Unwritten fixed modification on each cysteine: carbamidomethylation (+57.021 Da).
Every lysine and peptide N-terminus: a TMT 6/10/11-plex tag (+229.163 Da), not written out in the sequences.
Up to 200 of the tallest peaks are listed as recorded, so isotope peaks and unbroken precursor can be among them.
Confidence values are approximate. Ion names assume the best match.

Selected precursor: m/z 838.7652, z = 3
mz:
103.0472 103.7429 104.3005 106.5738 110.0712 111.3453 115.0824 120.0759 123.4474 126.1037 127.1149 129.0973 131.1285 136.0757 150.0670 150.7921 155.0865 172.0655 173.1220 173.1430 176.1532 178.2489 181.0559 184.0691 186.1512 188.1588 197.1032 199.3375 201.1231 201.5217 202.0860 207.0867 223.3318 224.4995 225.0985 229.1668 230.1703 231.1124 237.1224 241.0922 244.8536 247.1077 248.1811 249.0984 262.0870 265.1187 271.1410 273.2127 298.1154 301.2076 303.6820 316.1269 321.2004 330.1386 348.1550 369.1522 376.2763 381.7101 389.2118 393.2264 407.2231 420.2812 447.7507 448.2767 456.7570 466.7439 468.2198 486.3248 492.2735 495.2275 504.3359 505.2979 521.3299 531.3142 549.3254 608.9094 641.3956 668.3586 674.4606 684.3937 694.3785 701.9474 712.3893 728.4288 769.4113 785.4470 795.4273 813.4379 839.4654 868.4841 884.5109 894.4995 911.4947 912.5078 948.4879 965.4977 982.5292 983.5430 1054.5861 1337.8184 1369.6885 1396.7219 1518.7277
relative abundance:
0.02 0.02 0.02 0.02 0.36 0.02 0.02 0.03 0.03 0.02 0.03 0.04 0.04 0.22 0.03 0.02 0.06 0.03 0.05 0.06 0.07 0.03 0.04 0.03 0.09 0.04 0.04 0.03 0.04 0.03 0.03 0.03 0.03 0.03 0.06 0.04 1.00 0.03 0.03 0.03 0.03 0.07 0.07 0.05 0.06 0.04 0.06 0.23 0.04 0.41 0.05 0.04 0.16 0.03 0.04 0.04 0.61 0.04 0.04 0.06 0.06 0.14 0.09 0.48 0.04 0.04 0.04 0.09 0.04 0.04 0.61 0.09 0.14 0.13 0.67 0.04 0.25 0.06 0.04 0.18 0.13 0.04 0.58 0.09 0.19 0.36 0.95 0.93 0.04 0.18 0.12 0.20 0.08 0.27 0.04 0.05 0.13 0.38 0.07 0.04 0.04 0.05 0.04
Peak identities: y1 = 376.2763, y2 = 504.3359, y3 = 641.3956, y3++ = 321.2004, y4 = 728.4288, y5 = 785.4470, y5++ = 393.2264, y6++ = 466.7439, b1 = 301.2076, b2 = 448.2767, b3 = 549.3254, b4 = 712.3893, b5 = 813.4379, b6 = 912.5078, b7 = 983.5430, b8 = 1054.5861, b13 = 1369.6885, y2-H2O = 486.3248, y6-CH4SO = 868.4841, y7-CH4SO = 982.5292, y13-CH4SO = 1396.7219, b3-H2O = 531.3142, b4-H2O = 694.3785, b5-H2O = 795.4273, b6-H2O = 894.4995, a1 = 273.2127, a2 = 420.2812, a3 = 521.3299, a4 = 684.3937, a6 = 884.5109, int SH-CO = 197.1032, int TV = 201.1231, int SH-H2O = 207.0867, int SH = 225.0985, int TY-CO = 237.1224, int TY-H2O = 247.1077, int NM[Oxidation] = 262.0870, int TY = 265.1187, int GVN = 271.1410, imm H = 110.0712, imm Y = 136.0757, tag ion = 230.1703
Best hit: AFTYTVAASGGGGVNM[Oxidation]GSHQK - high, 99%
Modified residues: oxidation on M16
Mass error: -0.0 ppm
Cleavages seen: 15 of 20
Protein: Gamma-adducin (ADD3, Q9UEY8)
Residues: 343-363
Taxon: Homo sapiens
Order not shown by the fragments: S9-G13, V14-N15

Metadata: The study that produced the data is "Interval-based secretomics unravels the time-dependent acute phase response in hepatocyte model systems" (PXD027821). Sample organism: Homo sapiens. Conditions of this sample: material: secretome (cell culture supernatant). Proteins were digested with trypsin. MS instrument: Q Exactive.